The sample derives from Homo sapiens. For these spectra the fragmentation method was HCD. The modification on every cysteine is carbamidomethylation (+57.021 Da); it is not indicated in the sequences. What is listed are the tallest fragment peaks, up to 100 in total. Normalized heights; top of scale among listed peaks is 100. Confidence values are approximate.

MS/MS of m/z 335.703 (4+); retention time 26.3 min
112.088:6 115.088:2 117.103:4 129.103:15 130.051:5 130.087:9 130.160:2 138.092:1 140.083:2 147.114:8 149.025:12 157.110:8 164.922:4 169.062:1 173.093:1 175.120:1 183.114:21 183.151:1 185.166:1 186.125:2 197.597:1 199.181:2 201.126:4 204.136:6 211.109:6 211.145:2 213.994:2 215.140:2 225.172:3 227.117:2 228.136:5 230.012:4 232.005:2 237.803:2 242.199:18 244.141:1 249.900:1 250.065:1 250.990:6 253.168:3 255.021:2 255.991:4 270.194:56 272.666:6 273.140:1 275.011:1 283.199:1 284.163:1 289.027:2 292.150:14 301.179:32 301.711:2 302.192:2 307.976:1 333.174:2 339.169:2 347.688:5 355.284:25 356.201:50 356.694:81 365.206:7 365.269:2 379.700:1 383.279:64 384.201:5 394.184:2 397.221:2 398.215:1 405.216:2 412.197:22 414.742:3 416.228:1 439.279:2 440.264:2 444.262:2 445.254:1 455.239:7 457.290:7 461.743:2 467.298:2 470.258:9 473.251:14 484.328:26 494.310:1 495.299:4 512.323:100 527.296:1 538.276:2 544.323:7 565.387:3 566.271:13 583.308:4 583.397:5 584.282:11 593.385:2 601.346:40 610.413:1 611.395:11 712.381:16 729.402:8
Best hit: RLLEVQGSRPGK
Conf.: high, 99%
PTMs: none; Theoretical neutral mass: 1338.7732 Da; Bond coverage: 9 of 11; Source protein: Serine/threonine-protein phosphatase PP1-alpha catalytic subunit (PPP1CA, P62136); Protein positions: 15-26; Stretches of unproven order: R1-L2, R9-P10
Peak labels: 147.114 -> y1 | 204.136 -> y2 | 457.290 -> y4 | 544.323 -> y5 | 272.666 -> y5++ | 601.346 -> y6 | 301.179 -> y6++ | 729.402 -> y7 | 365.206 -> y7++ | 414.742 -> y8++ | 270.194 -> b2 | 383.279 -> b3 | 512.323 -> b4 | 611.395 -> b5 | 129.103 -> y1-H2O | 130.087 -> y1-NH3 | 186.125 -> y2-H2O | 284.163 -> y3-NH3 | 439.279 -> y4-H2O | 440.264 -> y4-NH3 | 527.296 -> y5-NH3 | 712.381 -> y7-NH3 | 356.201 -> y7-H2O++ | 356.694 -> y7-NH3++ | 470.258 -> y9-H2O++ | 253.168 -> b2-NH3 | 365.269 -> b3-H2O | 494.310 -> b4-H2O | 495.299 -> b4-NH3 | 593.385 -> b5-H2O | 242.199 -> a2 | 355.284 -> a3 | 484.328 -> a4 | 583.397 -> a5 | 228.136 -> int(VQ) | 244.141 -> int(SR) | 398.215 -> int(GSRP) | 112.088 -> immonium R-NH3